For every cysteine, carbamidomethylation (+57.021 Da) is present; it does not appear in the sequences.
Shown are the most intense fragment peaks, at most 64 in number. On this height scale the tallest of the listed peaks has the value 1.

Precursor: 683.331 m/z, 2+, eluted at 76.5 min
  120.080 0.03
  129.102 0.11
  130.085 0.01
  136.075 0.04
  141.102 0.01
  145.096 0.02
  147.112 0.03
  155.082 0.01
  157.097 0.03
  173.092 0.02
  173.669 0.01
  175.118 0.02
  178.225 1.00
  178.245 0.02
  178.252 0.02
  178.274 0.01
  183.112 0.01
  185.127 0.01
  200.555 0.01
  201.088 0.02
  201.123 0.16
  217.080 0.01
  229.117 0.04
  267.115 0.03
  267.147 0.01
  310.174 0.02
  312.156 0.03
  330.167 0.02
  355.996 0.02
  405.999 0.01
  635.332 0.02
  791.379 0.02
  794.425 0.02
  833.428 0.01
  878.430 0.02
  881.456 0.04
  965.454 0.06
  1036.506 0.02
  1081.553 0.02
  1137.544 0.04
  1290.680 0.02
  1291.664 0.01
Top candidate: DITASSSWEELK
Match confidence: confident, 99%
Calculated monoisotopic mass: 1364.6460 Da; Matched intensity: 26%; Precursor neutral mass: 1364.647 Da
Interpreted peaks:
| m/z | ion |
|---|---|
| 147.112 | y1 |
| 791.379 | y6 |
| 878.430 | y7 |
| 965.454 | y8 |
| 1036.506 | y9 |
| 1137.544 | y10 |
| 229.117 | b2 |
| 330.167 | b3 |
| 129.102 | y1-H2O |
| 130.085 | y1-NH3 |
| 312.156 | b3-H2O |
| 201.123 | a2 |

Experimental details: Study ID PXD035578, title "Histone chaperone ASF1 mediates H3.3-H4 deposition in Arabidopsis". The sample was sourced from Arabidopsis thaliana. Sample details: strain: Col-0; method: IP-MS, 140 min gradient, Orbitrap. Proteins were proteolysed with trypsin. Which fragmentation method? HCD.